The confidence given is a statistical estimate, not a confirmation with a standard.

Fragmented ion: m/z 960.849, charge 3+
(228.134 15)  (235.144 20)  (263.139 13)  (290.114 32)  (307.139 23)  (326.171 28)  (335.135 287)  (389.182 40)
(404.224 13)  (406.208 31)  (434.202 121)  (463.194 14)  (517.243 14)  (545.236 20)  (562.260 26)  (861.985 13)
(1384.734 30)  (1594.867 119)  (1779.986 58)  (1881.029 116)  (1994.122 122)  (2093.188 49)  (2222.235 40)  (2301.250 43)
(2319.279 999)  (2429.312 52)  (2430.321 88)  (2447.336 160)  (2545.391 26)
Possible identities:
- GNYVQPEVITGKPIPIGGSLGRNEATGR, probable, 90%
Monoisotopic mass: 2879.5254 Da
Bond coverage: 12 of 27
Source protein: Glutamate dehydrogenase (gdhA, A0A060HPJ2)
Precursor neutral mass: 2879.525 Da
Order not fixed by the main ion series: G1-Y3, P13-I14, P15-E24, A25-R28
Fragment ions:
* 2319.279 = y23
* 335.135 = b3
* 2447.336 = y24
* 1994.122 = y20
* 434.202 = b4
* 1594.867 = y16
* 1881.029 = y19
* 2430.321 = y24-NH3
* 1779.986 = y18
* 2429.312 = y24-H2O
* 2093.188 = y21
* 2301.250 = y23-H2O
* 2222.235 = y22
* 406.208 = a4
* 1384.734 = y14
* 326.171 = int. PEV
* 562.260 = b5
* 307.139 = a3
* 545.236 = b5-NH3
* 235.144 = int. YV-CO
* 228.134 = int. VQ
* 861.985 = y17++
* 263.139 = int. YV
* 404.224 = y4

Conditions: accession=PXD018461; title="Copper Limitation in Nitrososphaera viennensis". Organism(s): Nitrososphaera viennensis EN76. enzyme=trypsin. The peptides were measured on Q Exactive Plus. Where isotope peaks gave a fragment's charge, it was converted to its singly charged m/z.